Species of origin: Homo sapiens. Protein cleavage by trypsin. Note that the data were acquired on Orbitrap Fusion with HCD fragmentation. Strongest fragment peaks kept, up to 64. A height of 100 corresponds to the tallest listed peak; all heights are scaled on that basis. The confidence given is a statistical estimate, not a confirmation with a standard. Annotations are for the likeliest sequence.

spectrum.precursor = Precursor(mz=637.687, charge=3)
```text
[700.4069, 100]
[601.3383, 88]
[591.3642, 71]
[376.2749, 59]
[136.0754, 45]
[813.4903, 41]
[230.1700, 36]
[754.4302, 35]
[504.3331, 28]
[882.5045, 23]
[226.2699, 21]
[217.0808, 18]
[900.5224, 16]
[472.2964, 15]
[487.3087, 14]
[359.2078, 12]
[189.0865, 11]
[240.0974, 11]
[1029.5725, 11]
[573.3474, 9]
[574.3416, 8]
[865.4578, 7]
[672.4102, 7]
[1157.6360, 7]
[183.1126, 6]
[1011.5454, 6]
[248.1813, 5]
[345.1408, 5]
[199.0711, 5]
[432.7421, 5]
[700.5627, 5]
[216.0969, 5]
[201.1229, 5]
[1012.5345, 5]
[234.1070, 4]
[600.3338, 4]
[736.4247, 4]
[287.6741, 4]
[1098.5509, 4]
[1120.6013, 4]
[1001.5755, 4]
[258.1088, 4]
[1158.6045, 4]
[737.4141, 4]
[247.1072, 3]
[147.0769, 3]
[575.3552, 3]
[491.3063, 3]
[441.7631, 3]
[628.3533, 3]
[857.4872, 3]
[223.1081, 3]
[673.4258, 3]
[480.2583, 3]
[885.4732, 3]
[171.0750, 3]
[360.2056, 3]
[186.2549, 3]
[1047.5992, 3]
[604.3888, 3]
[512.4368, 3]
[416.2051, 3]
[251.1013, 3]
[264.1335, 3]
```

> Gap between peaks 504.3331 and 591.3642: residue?
The distance between the peaks is 87.0311, which fits the residue mass of serine (S), 87.0320.

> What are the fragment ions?
136.08: immonium Y | 183.11: int LS-H2O | 189.09: int SE-CO | 199.07: int SE-H2O | 201.12: int LS | 216.10: int SQ | 217.08: int SE | 223.11: int YS-CO | 230.17: cleaved tag | 240.10: int EQ-H2O | 251.10: int YS | 258.11: int EQ | 287.67: y3-NH3++ | 345.14: int SEQ | 359.21: b1 | 376.27: y1 | 432.74: y5-H2O++ | 472.30: b2 | 487.31: y2-NH3 | 504.33: y2 | 573.35: a3 | 574.34: y3-NH3 | 591.36: y3 | 601.34: b3 | 672.41: a4 | 700.41: b4 | 736.42: y4-H2O | 754.43: y4 | 813.49: b5 | 865.46: y5-NH3 | 900.52: b6 | 1001.58: a7 | 1029.57: b7 | 1098.55: y7 | 1157.64: b8

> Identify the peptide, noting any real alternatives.
1. [TMT6plex]-ELEVLSEQYSQK[TMT6plex], high, 99%

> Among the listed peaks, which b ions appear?
b1, b2, b3, b4, b5, b6, b7 and b8.

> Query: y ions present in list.
y1, y2, y3, y4 and y7.

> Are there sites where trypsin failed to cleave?
No missed cleavages.

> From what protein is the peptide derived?
Myosin phosphatase Rho-interacting protein (MPRIP, Q6WCQ1), residues 819 to 830.